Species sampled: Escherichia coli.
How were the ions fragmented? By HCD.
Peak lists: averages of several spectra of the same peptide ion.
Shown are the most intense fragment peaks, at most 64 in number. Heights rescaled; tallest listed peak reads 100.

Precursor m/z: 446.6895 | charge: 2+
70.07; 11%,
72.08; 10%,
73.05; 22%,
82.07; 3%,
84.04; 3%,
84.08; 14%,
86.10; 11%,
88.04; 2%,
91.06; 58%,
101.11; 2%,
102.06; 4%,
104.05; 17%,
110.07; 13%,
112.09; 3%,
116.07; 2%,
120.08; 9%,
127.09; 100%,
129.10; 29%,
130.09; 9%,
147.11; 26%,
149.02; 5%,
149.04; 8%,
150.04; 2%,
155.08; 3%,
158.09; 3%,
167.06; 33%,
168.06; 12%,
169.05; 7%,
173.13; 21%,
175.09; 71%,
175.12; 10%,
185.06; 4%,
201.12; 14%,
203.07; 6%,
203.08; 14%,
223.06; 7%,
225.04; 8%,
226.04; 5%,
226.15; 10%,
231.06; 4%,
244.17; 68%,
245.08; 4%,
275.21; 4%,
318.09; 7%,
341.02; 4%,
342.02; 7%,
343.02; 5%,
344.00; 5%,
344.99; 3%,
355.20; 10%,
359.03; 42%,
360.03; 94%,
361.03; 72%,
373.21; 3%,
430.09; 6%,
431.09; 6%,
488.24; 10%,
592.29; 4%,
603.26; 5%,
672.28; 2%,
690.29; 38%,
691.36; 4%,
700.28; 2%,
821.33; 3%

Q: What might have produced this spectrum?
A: AMSDDEPK (prob. 99%)

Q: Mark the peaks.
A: [(70.07, "immonium P"), (84.04, "immonium E-H2O"), (84.08, "immonium K-NH3"), (88.04, "immonium D"), (101.11, "immonium K"), (102.06, "immonium E"), (104.05, "immonium M"), (129.10, "y1-H2O"), (130.09, "y1-NH3"), (147.11, "y1"), (175.09, "a2"), (203.08, "b2"), (226.15, "y2-H2O"), (244.17, "y2"), (318.09, "int(SDD)"), (355.20, "y3-H2O"), (373.21, "y3"), (488.24, "y4"), (603.26, "y5"), (672.28, "y6-H2O"), (690.29, "y6"), (821.33, "y7")]

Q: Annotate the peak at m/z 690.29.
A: The ion y6 gives the peak at m/z 690.29; it corresponds to the last 6 residues (SDDEPK), charge 1+.

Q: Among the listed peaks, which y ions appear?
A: y1, y2, y3, y4, y5, y6 and y7.

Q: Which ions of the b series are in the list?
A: b2.